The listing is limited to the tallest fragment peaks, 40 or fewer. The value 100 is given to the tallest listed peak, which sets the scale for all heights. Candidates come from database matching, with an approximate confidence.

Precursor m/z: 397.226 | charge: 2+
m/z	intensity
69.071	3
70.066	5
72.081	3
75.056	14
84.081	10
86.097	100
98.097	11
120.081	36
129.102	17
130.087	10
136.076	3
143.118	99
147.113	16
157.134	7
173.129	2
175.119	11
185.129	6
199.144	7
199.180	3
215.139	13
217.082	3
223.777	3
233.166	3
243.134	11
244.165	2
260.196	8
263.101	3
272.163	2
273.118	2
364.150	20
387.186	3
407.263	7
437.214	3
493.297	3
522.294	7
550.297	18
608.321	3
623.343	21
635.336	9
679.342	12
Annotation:
y1 +K	147.113
y2 +I	260.196
y3 +F	407.263
y4 +D	522.294
y5 +T	623.343
b3 +GLT	272.163
b4 +D	387.186
y1-H2O	129.102
y1-NH3	130.087
a2	143.118
a3	244.165
int LT	215.139
int TD	217.082
int DF	263.101
int TDF	364.150
immonium K-NH3	84.081
immonium L/I	86.097
immonium F	120.081
Proposed peptide: GLTDFIK (confidence 98%)
Matched intensity: 73%; Cleavages seen: 5 of 6; Species: Verticillium dahliae; Measured neutral mass: 792.437 Da; Specificity: one end was not made by the enzyme

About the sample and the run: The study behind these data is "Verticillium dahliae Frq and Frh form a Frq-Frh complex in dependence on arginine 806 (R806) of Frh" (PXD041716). Sample source (organism): Verticillium dahliae JR2. Conditions of this sample: strain: JR2; material: mycelium; medium: simulated xylem medium; time: 2 days; extract: GFP pull-down eluate. The protease here was trypsin. Acquisition instrument: Q Exactive HF. Charge deconvolution was applied to those fragments whose charge was readable.